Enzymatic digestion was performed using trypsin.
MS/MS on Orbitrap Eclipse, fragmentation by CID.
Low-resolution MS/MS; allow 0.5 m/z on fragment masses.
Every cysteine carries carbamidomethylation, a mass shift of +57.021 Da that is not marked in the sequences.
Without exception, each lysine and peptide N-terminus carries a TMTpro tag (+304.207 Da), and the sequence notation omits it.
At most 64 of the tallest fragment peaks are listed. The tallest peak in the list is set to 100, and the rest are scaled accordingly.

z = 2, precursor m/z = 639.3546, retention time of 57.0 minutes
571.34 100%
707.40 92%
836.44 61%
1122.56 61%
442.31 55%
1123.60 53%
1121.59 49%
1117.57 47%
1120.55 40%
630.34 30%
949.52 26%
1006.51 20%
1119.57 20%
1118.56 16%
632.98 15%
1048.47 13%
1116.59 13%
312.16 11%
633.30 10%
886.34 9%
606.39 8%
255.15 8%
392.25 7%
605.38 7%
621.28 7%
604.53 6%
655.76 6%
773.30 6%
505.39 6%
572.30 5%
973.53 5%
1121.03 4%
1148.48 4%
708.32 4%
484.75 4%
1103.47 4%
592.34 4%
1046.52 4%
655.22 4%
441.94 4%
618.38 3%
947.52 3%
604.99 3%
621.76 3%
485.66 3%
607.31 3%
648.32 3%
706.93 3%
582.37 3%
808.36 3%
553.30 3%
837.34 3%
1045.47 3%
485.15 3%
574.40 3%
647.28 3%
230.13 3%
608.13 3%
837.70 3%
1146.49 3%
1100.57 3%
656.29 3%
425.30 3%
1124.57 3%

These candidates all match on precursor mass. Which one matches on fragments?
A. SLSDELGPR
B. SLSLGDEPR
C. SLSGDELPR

A
b and y ion matches: 12 for A, 7 for B and 7 for C.

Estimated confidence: firm
Assignments: 255.15 [y2-NH3], 312.16 [y3-NH3], 392.25 [b1], 425.30 [y4-NH3], 442.31 [y4], 505.39 [b2], 553.30 [y5-H2O], 571.34 [y5], 572.30 [y5 isotope], 574.40 [b3-H2O], 592.34 [b3], 630.34 [parent-H2O^2+], 707.40 [b4], 708.32 [b4 isotope], 773.30 [y7], 836.44 [b5], 837.34 [b5 isotope], 886.34 [y8], 949.52 [b6], 1006.51 [b7], 1103.47 [b8]